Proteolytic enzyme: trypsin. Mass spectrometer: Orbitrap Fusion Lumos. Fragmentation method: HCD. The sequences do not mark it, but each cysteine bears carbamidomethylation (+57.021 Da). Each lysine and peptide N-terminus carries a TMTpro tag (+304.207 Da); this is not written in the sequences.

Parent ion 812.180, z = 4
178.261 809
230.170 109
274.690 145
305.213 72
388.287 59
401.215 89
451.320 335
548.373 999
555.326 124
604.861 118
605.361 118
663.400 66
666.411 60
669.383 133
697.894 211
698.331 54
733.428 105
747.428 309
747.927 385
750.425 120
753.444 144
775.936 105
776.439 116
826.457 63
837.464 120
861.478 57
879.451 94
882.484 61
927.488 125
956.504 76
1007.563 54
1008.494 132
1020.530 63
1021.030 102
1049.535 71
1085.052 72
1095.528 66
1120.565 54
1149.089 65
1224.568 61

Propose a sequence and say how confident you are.
* QKEDVEGVGTSDGEGAAGLSSDPK 99%

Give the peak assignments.
ion	m/z
y1	451.320
y2	548.373
y2^2	274.690
y3	663.400
y4	750.425
y5	837.464
y7	1007.563
b4^2	555.326
b5^2	604.861
b6^2	669.383
b7^2	697.894
b8^2	747.428
b9^2	775.936
b10^2	826.457
b12^2	927.488
b14^2	1020.530
cleaved tag	305.213
b5^2 iso1	605.361
b8^2 iso1	747.927
b9^2 iso1	776.439
b14^2 iso1	1021.030

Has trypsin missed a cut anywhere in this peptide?
Yes; the enzyme missed 1, after K2.

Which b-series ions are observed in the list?
b4, b5, b6, b7, b8, b9, b10, b12 and b14.

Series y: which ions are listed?
y1, y2, y3, y4, y5 and y7.

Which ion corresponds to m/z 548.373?
The peak at m/z 548.373 is y2: the last 2 residues (PK), charge 1+.